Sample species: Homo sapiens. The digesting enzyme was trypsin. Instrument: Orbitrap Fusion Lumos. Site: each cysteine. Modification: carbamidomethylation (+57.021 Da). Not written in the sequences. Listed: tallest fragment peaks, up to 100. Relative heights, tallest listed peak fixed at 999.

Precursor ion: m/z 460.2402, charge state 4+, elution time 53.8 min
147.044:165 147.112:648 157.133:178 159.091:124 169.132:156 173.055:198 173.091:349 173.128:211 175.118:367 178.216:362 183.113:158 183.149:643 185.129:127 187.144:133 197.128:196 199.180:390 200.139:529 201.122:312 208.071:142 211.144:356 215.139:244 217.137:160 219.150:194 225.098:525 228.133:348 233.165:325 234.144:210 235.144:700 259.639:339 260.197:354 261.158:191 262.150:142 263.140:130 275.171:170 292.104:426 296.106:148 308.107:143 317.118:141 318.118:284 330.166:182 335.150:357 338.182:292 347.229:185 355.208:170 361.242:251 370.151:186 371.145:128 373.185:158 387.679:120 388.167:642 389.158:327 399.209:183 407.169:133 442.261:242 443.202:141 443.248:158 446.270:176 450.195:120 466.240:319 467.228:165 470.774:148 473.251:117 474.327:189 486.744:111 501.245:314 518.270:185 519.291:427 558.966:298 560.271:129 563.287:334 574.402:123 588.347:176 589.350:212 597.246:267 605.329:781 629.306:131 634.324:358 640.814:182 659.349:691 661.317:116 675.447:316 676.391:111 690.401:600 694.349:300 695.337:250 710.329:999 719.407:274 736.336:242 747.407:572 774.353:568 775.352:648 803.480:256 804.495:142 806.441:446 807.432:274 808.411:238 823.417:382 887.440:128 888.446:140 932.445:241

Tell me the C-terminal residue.
K, that is, lysine.

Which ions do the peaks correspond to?
147.112 -> y1, 260.197 -> y2, 361.242 -> y3, 474.327 -> y4, 589.350 -> y5, 690.401 -> y6, 803.480 -> y7, 470.774 -> y8++, 605.329 -> y11++, 558.966 -> y15+++, 388.167 -> b3, 501.245 -> b4, 629.306 -> b5, 519.291 -> y9-H2O++, 370.151 -> b3-H2O, 473.251 -> a4

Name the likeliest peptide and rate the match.
  YSHLQPGDHLTDITLK - near certain

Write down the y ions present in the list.
y1, y2, y3, y4, y5, y6, y7, y8, y11 and y15.

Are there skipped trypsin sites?
It has none.